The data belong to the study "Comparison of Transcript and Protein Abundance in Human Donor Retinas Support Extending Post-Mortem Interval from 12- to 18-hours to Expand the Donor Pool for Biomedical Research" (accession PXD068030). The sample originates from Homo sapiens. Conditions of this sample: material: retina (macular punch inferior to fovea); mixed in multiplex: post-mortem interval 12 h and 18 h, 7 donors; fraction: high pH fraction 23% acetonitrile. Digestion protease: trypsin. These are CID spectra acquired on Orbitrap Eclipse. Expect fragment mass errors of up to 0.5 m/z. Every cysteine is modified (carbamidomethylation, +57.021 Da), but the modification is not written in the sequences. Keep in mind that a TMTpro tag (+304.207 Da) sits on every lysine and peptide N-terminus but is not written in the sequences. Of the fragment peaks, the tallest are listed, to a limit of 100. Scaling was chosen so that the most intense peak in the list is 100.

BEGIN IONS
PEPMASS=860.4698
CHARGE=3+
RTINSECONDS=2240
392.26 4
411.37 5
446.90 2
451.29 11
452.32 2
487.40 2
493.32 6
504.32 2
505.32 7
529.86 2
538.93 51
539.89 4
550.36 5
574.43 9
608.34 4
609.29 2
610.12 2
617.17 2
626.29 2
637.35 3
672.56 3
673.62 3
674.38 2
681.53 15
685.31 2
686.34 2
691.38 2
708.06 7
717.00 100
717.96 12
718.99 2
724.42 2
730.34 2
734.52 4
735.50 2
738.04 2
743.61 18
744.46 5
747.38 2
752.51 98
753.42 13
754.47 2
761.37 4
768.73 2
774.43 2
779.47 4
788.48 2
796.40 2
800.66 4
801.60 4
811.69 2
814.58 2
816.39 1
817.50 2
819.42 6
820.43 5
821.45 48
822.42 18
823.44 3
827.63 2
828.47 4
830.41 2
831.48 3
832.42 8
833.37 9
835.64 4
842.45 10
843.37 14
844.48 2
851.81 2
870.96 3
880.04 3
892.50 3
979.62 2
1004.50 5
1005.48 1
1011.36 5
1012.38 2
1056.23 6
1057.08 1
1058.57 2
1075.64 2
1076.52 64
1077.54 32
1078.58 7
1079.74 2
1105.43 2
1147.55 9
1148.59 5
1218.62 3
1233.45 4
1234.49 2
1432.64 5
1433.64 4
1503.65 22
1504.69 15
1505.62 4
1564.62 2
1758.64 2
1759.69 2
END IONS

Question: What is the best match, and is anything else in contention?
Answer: STPTQGQTQQAAPSAPSSVK 0.99

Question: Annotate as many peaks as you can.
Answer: 392.26 b1; 411.37 y5++; 451.29 y1; 452.32 y1 iso1; 493.32 b2; 538.93 y8++; 550.36 y2; 574.43 y9++; 637.35 y3; 681.53 b10++; 691.38 b4; 717.00 b11++; 724.42 y4; 738.04 y12++; 743.61 b12-H2O++; 752.51 b12++; 819.42 b5; 821.45 y5; 822.42 y5 iso1; 843.37 y14-H2O++; 870.96 b15-H2O++; 880.04 b15++; 892.50 y6; 979.62 y7; 1004.50 b7; 1005.48 b7 iso1; 1076.52 y8; 1077.54 y8 iso1; 1105.43 b8; 1147.55 y9; 1148.59 y9 iso1; 1218.62 y10; 1233.45 b9; 1234.49 b9 iso1; 1432.64 b11; 1433.64 b11 iso1; 1503.65 b12; 1504.69 b12 iso1